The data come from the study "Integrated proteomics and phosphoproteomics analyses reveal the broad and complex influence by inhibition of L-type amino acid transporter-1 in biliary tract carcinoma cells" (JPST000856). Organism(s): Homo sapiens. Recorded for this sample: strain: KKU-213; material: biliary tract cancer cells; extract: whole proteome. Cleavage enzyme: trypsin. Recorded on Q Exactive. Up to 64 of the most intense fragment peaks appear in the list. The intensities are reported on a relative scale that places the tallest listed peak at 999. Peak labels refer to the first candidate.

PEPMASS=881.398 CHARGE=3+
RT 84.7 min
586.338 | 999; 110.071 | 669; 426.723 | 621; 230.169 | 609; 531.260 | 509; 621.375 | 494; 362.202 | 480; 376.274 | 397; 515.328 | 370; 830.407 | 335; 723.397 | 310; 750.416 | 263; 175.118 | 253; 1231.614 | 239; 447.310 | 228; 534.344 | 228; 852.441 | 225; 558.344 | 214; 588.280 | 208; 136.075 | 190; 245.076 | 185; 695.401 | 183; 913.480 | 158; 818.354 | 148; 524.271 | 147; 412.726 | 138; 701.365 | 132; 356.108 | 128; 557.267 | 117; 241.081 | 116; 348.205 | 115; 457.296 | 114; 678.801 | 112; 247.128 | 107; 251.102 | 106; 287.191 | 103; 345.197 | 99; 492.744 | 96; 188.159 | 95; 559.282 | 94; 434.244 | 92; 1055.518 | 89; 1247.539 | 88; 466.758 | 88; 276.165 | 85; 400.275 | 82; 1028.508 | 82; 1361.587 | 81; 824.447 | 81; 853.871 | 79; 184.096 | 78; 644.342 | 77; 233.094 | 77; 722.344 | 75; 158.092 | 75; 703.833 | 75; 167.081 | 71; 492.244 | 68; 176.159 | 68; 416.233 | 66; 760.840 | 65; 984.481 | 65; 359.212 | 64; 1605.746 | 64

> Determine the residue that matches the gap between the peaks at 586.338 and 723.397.
The peaks are 137.059 apart, matching histidine (H) with residue mass 137.059.

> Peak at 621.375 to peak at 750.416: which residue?
The peaks are 129.041 apart, matching glutamate (E) with residue mass 129.043.

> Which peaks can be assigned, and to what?
imm. H: 110.071
imm. Y: 136.075
cleaved tag: 230.169
internal ED: 245.076
b1: 287.191
b5^2: 362.202
y1: 376.274
b2: 400.275
b6^2: 426.723
y2: 447.310
b3: 457.296
b7^2: 492.244
y3: 534.344
a4: 558.344
b4: 586.338
y4: 621.375
b10^2: 678.801
a5: 695.401
b5: 723.397
y5: 750.416
a6: 824.447
b6: 852.441
y6: 913.480
y7: 1028.508

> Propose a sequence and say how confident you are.
[+229.1629]-GLGEHEMEEDEEDYESSAK[+229.1629] - 0.99

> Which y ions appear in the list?
y1, y2, y3, y4, y5, y6 and y7.

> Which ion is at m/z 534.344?
m/z 534.344, ion y3, the last 3 residues (SAK), charge 1+.